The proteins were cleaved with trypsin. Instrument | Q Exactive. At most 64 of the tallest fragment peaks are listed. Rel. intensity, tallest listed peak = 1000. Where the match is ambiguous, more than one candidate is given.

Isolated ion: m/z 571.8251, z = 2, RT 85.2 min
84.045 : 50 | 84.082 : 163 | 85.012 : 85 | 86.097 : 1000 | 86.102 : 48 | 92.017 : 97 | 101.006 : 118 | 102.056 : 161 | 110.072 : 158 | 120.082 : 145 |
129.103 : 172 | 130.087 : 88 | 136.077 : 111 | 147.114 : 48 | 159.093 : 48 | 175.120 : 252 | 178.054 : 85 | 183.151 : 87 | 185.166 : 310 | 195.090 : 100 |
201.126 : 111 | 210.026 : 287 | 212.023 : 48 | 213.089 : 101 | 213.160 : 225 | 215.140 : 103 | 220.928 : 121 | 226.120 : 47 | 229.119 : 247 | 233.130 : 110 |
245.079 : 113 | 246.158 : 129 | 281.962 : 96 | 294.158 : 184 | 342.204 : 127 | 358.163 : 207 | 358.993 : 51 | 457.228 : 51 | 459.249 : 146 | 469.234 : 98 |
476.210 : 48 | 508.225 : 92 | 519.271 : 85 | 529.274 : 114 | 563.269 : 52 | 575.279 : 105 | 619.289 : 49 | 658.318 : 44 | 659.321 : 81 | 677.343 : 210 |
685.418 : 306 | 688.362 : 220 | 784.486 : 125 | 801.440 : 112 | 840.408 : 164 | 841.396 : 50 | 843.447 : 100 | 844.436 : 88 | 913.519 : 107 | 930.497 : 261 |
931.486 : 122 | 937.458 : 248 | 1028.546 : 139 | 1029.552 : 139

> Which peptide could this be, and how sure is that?
- IVEILVDDAR 0.99

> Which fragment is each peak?
84.05  imm. E-H2O
86.10  imm. L/I
102.06  imm. E
175.12  y1
185.17  a2
213.16  b2
246.16  y2
342.20  b3
457.23  y8-NH3^2
476.21  y4
575.28  y5
688.36  y6
801.44  y7
930.50  y8
1029.55  y9

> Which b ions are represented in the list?
b2 and b3.

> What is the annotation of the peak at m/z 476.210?
At m/z 476.210 the ion is y4, which denotes the last 4 residues (DDAR), charge 1+.

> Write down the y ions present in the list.
y1, y2, y4, y5, y6, y7, y8 and y9.